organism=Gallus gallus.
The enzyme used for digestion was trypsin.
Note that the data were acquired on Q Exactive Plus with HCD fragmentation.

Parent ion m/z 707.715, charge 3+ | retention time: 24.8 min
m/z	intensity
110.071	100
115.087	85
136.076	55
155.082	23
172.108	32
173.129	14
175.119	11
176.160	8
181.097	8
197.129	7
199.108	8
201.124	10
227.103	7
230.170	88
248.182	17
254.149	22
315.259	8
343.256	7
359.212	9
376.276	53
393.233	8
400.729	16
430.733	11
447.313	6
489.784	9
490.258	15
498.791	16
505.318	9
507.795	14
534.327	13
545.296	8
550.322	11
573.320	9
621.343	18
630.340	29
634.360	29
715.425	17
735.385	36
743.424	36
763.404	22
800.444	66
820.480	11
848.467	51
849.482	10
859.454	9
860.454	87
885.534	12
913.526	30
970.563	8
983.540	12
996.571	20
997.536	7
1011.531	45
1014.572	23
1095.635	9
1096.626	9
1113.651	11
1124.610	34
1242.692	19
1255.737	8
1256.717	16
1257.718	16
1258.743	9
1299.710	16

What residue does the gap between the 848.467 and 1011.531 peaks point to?
That is a gap of 163.064, so it matches tyrosine (Y) (residue mass 163.063).

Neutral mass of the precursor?
The neutral mass is 2120.123 Da, from (m/z − 1.00728) × 3.

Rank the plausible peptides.
[TMT6plex]-YLDNIYLHPEEEK[TMT6plex] (0.99)

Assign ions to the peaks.
110.071	immonium H
230.170	cleaved tag
860.454	y5
136.076	immonium Y
376.276	y1
848.467	b5
1011.531	b6
735.385	b4
1124.610	b7
634.360	y3
763.404	y4
621.343	b3
490.258	y6-H2O^2
983.540	a6
820.480	a5
430.733	y5^2
1096.626	a7
505.318	y2
393.233	b1

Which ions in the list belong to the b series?
b1, b3, b4, b5, b6 and b7.

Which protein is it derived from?
UBX domain-containing protein 6 (UBXN6, A0A8V1AAH8), residues 185 to 197.

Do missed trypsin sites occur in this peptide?
Zero missed sites.